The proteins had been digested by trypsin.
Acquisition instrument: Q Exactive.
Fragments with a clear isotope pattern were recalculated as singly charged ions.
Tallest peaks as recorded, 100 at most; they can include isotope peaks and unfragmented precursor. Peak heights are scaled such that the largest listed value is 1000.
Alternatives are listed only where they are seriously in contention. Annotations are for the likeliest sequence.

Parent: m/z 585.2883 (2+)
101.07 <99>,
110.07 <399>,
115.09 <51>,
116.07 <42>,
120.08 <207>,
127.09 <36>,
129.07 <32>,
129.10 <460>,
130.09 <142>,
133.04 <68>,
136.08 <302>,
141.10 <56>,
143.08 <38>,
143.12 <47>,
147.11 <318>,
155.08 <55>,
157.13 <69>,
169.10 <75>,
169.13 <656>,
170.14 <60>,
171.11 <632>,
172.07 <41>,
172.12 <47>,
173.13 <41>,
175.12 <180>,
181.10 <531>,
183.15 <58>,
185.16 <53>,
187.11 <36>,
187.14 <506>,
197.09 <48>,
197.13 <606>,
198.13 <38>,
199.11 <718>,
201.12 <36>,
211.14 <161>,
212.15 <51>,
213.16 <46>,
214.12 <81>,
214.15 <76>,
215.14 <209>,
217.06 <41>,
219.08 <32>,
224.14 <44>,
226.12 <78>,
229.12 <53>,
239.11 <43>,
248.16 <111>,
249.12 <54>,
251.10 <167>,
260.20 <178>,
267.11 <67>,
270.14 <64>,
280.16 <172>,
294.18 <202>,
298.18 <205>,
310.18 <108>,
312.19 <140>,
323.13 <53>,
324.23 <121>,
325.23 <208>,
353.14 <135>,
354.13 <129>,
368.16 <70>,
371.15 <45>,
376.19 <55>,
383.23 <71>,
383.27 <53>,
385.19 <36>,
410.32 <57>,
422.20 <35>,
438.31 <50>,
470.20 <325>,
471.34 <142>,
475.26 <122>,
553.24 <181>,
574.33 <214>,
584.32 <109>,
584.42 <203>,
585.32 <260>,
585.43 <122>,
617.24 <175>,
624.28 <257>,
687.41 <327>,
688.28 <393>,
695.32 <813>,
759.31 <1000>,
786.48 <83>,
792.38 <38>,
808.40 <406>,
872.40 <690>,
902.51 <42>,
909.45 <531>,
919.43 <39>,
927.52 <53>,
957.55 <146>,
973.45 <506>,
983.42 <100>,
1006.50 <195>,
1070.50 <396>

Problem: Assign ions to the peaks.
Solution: y1+ 147.11 | y2+ 310.18 | y3+ 470.20 | y4+ 617.24 | y5+ 688.28 | y6+ 759.31 | y7+ 872.40 | y8+ 973.45 | y9+ 1070.50 | b2+ 197.13 | b3+ 298.18 | y1-H2O+ 129.10 | y1-NH3+ 130.09 | y4-CH4SO+ 553.24 | y5-CH4SO+ 624.28 | y6-CH4SO+ 695.32 | y7-CH4SO+ 808.40 | y8-CH4SO+ 909.45 | y9-CH4SO+ 1006.50 | b3-H2O+ 280.16 | a2+ 169.13 | PTI-H2O internal 294.18 | PTI internal 312.19 | PTIA internal 383.23 | immonium C(cam) 133.04 | immonium Y 136.08 | a2+ iso1 170.14 | b2+ iso1 198.13

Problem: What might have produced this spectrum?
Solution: VPTIAAM(+15.99)C(+57.02)YK
Estimated confidence: 99%

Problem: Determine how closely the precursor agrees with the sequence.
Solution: theoretical_mz=585.2883; error=0.0 ppm.